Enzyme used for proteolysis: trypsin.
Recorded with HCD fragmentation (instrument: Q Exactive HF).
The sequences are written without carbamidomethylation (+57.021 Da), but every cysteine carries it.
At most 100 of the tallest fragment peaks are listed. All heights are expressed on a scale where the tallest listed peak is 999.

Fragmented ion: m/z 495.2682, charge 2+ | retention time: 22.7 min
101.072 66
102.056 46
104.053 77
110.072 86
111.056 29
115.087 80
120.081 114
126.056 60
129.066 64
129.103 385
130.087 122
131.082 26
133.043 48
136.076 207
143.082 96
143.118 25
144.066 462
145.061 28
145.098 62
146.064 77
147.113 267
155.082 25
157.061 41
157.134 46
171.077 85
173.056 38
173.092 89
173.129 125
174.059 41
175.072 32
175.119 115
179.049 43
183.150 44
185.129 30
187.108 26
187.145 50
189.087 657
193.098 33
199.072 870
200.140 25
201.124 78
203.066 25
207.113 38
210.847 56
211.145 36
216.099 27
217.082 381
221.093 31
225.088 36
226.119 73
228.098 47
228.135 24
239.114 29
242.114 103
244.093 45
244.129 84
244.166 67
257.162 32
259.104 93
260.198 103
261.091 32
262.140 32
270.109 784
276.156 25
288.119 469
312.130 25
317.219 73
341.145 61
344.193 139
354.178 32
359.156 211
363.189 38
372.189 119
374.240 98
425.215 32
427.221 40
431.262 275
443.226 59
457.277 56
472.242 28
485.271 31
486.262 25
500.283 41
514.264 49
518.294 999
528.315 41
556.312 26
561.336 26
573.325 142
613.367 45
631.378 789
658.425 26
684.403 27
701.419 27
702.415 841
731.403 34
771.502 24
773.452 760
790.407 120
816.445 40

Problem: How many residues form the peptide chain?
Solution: Peptide length = 11 residues.

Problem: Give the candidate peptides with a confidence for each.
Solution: DTAALSGGGIK 0.99

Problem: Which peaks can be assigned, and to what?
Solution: y6+ 518.29 | b2-H2O+ 199.07 | y8+ 702.42 | y7+ 631.38 | b3-H2O+ 270.11 | y9+ 773.45 | a2+ 189.09 | b3+ 288.12 | y1-H2O+ 129.10 | b2+ 217.08 | y5+ 431.26 | y1+ 147.11 | b4+ 359.16 | internal-LS-CO 173.13 | y1-NH3+ 130.09 | y2+ 260.20 | y4+ 374.24 | internal-AA 143.08 | internal-SGGG 259.10 | internal-TA 173.09 | internal-TAA 244.13 | internal-AA-CO 115.09 | internal-LS 201.12 | internal-TAA-H2O 226.12 | y3+ 317.22 | internal-TA-CO 145.10 | b4-H2O+ 341.15 | internal-AL-CO 157.13 | y7-H2O+ 613.37 | y6-H2O+ 500.28 | internal-AL 185.13 | b5+ 472.24 | internal-SG 145.06 | y8-H2O+ 684.40 | precursor-H2O++ 486.26 | internal-TA-H2O 155.08 | internal-GGI 228.14

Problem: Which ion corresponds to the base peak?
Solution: At m/z 518.294 the ion is y6+, which denotes the last 6 residues (SGGGIK), charge 1+.